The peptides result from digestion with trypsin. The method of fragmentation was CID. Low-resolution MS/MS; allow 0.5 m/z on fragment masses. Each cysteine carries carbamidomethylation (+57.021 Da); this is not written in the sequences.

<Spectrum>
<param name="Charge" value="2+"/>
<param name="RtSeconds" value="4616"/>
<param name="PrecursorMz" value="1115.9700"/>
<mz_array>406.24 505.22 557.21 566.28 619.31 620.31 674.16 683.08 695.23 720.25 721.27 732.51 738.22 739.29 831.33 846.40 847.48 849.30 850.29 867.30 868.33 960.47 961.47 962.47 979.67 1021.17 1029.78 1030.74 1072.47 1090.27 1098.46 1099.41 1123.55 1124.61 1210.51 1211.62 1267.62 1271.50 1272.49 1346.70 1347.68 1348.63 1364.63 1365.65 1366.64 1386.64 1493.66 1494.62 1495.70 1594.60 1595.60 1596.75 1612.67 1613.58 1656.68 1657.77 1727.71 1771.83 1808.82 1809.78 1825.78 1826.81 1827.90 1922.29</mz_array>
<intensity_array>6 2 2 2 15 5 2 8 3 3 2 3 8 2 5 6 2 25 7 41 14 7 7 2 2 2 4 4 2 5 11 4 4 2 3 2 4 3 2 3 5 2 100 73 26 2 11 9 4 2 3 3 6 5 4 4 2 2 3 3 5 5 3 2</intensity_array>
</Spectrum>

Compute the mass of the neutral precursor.
Result 2229.925 Da; calc: (m/z − 1.00728) × 2.

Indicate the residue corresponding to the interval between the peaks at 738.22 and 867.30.
The interval measures 129.08 and matches glutamate (E), residue mass 129.04.

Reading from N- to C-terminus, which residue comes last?
Lysine, symbol K.

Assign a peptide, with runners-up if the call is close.
GDTGEDYEPGSYNNINVVCK
Chance of being right: 90%

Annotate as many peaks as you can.
1364.63: y12 | 1365.65: y12 M+1 | 867.30: b8 | 849.30: b8-H2O | 619.31: y5 | 868.33: b8 M+1 | 1493.66: y13 | 1494.62: y13 M+1 | 738.22: b7 | 960.47: y8 | 846.40: y7 | 1612.67: b15 | 406.24: y3 | 1825.78: b17 | 620.31: y5 M+1 | 1347.68: y12-NH3 | 1613.58: b15 M+1 | 1826.81: b17 M+1 | 1123.55: y9 | 1657.77: y14 M+1 | 1267.62: y11 | 1656.68: y14 | 1210.51: y10 | 1596.75: b15-NH3 M+1 | 732.51: y6 | 1271.50: b12 | 1808.82: b17-NH3 | 1595.60: b15-NH3 | 720.25: b7-H2O | 1346.70: y12-H2O | 1809.78: b17-NH3 M+1 | 1771.83: y15 | 1348.63: y12-NH3 M+1 | 1594.60: b15-H2O | 739.29: b7 M+1 | 847.48: y7 M+1 | 505.22: y4 | 1124.61: y9 M+1 | 557.21: b6-H2O | 1272.49: b12 M+1 | 1211.62: y10 M+1